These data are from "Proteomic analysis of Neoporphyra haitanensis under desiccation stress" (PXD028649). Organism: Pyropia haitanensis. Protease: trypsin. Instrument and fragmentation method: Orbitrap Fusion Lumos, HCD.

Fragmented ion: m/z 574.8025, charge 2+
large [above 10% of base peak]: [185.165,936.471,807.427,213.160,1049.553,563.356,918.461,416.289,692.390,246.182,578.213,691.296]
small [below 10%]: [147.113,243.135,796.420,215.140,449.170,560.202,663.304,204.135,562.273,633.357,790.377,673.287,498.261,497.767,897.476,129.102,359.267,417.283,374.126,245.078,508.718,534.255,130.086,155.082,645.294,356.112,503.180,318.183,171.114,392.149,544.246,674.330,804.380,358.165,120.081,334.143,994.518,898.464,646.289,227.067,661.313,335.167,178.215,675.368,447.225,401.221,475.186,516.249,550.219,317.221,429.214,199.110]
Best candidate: PGPTYASSAIGK (confidence 0.90)
Monoisotopic mass: 1147.5873 Da | Mass error: +2.7 ppm | Intensity explained: 10% | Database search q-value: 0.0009 | From protein: C-phycocyanin alpha chain (cpcA, Q1XDA9) | Protein positions: 70-81 | Measured neutral mass: 1147.590 Da | Cleavage: one end was not made by the enzyme
Fragment annotation: y1 at 147.113 | y2 at 204.135 | y3 at 317.221 | y7 at 633.357 | y8 at 796.420 | y9 at 897.476 | y10 at 994.518 | y10^2+ at 497.767 | b2 at 155.082 | b5 at 516.249 | y1-H2O at 129.102 | y1-NH3 at 130.086 | b4-H2O at 335.167